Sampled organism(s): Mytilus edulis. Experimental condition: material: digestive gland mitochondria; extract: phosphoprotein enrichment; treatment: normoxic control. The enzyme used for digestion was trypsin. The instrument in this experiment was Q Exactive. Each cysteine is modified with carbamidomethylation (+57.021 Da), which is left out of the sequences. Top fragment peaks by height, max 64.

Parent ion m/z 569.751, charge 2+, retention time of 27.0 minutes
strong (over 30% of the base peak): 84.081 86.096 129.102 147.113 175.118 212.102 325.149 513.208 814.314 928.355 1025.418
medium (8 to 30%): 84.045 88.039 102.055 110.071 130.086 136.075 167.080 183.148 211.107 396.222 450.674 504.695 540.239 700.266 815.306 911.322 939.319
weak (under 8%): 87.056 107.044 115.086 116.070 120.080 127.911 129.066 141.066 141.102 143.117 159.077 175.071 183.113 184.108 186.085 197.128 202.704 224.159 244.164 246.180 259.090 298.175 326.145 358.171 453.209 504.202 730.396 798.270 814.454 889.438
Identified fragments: 175.12 (y1+ +R) | 453.21 (y3+ +YD) | 540.24 (y4+ +S) | 700.27 (y5+ +C) | 814.31 (y6+ +N) | 928.36 (y7+ +N) | 1025.42 (y8+ +P) | 513.21 (y8++) | 911.32 (y7-NH3+) | 504.20 (y8-H2O++) | 504.70 (y8-NH3++) | 183.15 (a2+) | 184.11 (int(PN-CO)) | 212.10 (int(PN)) | 326.15 (int(PNN)) | 86.10 (imm L/I) | 87.06 (imm N) | 88.04 (imm D) | 136.08 (imm Y)
Top candidate: IPNNCSYDR - 99%
Mods: only the fixed ones; Theoretical neutral mass: 1137.4873 Da; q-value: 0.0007